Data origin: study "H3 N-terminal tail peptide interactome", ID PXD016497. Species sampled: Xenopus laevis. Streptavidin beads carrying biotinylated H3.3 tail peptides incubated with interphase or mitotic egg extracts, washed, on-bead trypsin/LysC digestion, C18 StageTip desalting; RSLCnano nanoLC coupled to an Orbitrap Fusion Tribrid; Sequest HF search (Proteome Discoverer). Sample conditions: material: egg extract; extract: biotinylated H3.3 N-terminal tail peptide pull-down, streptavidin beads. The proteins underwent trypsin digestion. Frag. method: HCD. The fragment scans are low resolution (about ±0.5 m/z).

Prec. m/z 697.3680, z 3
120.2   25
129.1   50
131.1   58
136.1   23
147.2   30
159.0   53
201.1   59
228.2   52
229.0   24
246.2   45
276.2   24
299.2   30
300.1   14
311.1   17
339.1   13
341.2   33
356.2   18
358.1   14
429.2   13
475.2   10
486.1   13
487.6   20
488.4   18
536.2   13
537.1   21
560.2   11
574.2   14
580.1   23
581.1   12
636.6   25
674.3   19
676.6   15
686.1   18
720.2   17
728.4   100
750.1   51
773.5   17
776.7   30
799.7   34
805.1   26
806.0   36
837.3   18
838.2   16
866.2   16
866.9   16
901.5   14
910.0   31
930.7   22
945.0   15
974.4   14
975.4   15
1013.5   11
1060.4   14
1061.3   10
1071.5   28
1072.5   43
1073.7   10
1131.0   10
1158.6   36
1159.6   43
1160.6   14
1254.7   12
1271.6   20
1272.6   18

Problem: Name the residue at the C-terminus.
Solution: Lysine, i.e. K.

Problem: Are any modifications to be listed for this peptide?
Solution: No reportable modification.

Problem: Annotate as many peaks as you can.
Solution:
mz,ion
120.2,F immonium
129.1,y1-H2O
131.1,a2
136.1,Y immonium
147.2,y1
159.0,b2
228.2,y2-H2O
246.2,y2
299.2,b4-H2O
341.2,y3-H2O
574.2,b6-H2O
580.1,y10²⁺
636.6,y11²⁺
674.3,y6
686.1,y12²⁺
720.2,b8
750.1,y14²⁺
805.1,y15-H2O²⁺
1071.5,y9
1158.6,y10
1254.7,y11-NH3
1271.6,y11
1272.6,y11 iso1

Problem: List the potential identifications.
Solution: SASAFQGAVISPHYDSLLVK
Confidence: 99%
Lower-ranked matches: none

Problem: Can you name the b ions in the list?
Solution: b2 and b8.

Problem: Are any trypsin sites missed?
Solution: Zero.